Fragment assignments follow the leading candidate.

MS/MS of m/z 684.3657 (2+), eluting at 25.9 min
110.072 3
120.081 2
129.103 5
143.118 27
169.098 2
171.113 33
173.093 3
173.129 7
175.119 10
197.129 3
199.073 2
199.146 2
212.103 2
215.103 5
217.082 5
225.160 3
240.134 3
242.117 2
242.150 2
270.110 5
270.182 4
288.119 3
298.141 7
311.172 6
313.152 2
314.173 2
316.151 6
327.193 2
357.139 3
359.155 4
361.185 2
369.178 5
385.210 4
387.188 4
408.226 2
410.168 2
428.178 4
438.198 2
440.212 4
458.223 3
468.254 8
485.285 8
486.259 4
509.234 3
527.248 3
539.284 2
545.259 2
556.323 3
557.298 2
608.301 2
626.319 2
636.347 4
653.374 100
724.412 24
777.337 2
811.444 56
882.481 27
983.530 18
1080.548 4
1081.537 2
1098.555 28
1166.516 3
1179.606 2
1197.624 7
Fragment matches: 175.12 = y1+ +R | 485.29 = y5+ | 556.32 = y6+ +A | 653.37 = y7+ +P | 327.19 = y7++ | 724.41 = y8+ +A | 811.44 = y9+ +S | 882.48 = y10+ +A | 983.53 = y11+ +T | 1098.56 = y12+ +D | 1197.62 = y13+ +V | 171.11 = b2+ +AV | 270.18 = b3+ +V | 385.21 = b4+ +D | 486.26 = b5+ +T | 557.30 = b6+ +A | 636.35 = y7-NH3+ | 1080.55 = y12-H2O+ | 1081.54 = y12-NH3+ | 1179.61 = y13-H2O+ | 539.28 = b6-H2O+ | 626.32 = b7-H2O+ | 143.12 = a2+ | 169.10 = int(AP) | 173.09 = int(TA) | 199.07 = int(DT-H2O) | 199.15 = int(VV) | 215.10 = int(VD) | 217.08 = int(DT) | 240.13 = int(APA) | 270.11 = int(DTA-H2O) | 288.12 = int(DTA) | 298.14 = int(VDT-H2O) | 311.17 = int(APAA) | 314.17 = int(VVD) | 316.15 = int(VDT) | 387.19 = int(VDTA) | 408.23 = int(PAPAA)
Assignment: AVVDTASAPAPAAAR (99%)
Mods: none | Elemental formula: C58H98N18O20 | Precursor error: -2.7 ppm | Explained intensity: 84% | Bond coverage: 10 of 14 | Residues whose order the peaks leave open: A1-V2, P11-A14

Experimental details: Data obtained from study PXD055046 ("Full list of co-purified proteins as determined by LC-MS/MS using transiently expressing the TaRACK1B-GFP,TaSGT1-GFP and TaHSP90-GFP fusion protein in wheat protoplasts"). The sample derives from Triticum aestivum. GFP-tagged wheat proteins TaRACK1B, TaSGT1 and TaHSP90 were transiently expressed in wheat protoplasts and immunoprecipitated to identify their co-purifying interacting proteins by LC-MS/MS. Each run holds the pull-down of one bait protein. Conditions of this sample: material: protoplasts; genotype: transient expression of TaSGT1-GFP; treatment: bait TaSGT1-GFP; time: 16 h after transfection; extract: immunoprecipitation eluate. The proteins had been digested by trypsin. Peptides were fragmented with HCD.